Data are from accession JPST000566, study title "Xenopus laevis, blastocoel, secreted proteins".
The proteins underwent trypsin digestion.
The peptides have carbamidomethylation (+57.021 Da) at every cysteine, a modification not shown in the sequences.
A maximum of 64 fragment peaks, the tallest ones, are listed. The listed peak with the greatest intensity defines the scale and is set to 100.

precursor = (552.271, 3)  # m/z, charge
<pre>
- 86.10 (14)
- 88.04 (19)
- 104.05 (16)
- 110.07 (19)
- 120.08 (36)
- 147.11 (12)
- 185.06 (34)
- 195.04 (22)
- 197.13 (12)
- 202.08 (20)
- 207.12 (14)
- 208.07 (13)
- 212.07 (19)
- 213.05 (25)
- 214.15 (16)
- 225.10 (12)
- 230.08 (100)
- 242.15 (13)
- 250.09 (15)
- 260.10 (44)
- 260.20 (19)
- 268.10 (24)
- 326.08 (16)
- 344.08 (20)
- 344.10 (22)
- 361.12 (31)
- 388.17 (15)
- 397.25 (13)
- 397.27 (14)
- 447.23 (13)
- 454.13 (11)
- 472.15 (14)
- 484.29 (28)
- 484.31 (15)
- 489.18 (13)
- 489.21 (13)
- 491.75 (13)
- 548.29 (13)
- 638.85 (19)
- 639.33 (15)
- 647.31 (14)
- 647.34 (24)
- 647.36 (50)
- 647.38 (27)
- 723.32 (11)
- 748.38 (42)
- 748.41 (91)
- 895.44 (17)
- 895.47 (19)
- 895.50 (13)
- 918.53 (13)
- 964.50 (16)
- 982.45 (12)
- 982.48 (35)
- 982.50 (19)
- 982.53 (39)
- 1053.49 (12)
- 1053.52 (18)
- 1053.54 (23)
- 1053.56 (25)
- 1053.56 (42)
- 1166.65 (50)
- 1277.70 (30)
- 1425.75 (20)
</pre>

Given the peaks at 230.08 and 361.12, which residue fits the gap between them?
They sit 131.04 apart, and that matches methionine (M) (residue mass 131.04).

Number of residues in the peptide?
It has 14 residues.

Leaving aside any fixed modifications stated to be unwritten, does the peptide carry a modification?
The answer is no.

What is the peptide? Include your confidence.
DNMQLASFTYSHIK, 0.99

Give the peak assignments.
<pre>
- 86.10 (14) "L/I immonium"
- 88.04 (19) "a1"
- 104.05 (16) "M immonium"
- 110.07 (19) "H immonium"
- 120.08 (36) "F immonium"
- 147.11 (12) "y1"
- 185.06 (34) "none"
- 195.04 (22) "none"
- 197.13 (12) "none"
- 202.08 (20) "a2"
- 207.12 (14) "none"
- 208.07 (13) "none"
- 212.07 (19) "b2-H2O"
- 213.05 (25) "b2-NH3"
- 214.15 (16) "internal-QL-CO"
- 225.10 (12) "internal-SH"
- 230.08 (100) "b2"
- 242.15 (13) "internal-QL"
- 250.09 (15) "none"
- 260.10 (44) "internal-MQ"
- 260.20 (19) "y2"
- 268.10 (24) "none"
- 326.08 (16) "none"
- 344.08 (20) "none"
- 344.10 (22) "b3-NH3"
- 361.12 (31) "b3"
- 388.17 (15) "internal-YSH"
- 397.25 (13) "y3"
- 397.27 (14) "none"
- 447.23 (13) "none"
- 454.13 (11) "none"
- 472.15 (14) "b4-NH3"
- 484.29 (28) "y4"
- 484.31 (15) "none"
- 489.18 (13) "b4"
- 489.21 (13) "internal-TYSH"
- 491.75 (13) "y8^2+"
- 548.29 (13) "none"
- 638.85 (19) "y11-H2O^2+"
- 639.33 (15) "y11-NH3^2+"
- 647.31 (14) "none"
- 647.34 (24) "none"
- 647.36 (50) "y5"
- 647.38 (27) "none"
- 723.32 (11) "none"
- 748.38 (42) "none"
- 748.41 (91) "y6"
- 895.44 (17) "none"
- 895.47 (19) "y7"
- 895.50 (13) "none"
- 918.53 (13) "none"
- 964.50 (16) "y8-H2O"
- 982.45 (12) "none"
- 982.48 (35) "none"
- 982.50 (19) "y8"
- 982.53 (39) "none"
- 1053.49 (12) "none"
- 1053.52 (18) "none"
- 1053.54 (23) "y9"
- 1053.56 (25) "none"
- 1053.56 (42) "none"
- 1166.65 (50) "y10"
- 1277.70 (30) "y11-NH3"
- 1425.75 (20) "y12"
</pre>

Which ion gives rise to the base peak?
That's b2 at m/z 230.08, in other words the first 2 residues (DN), charge 1+.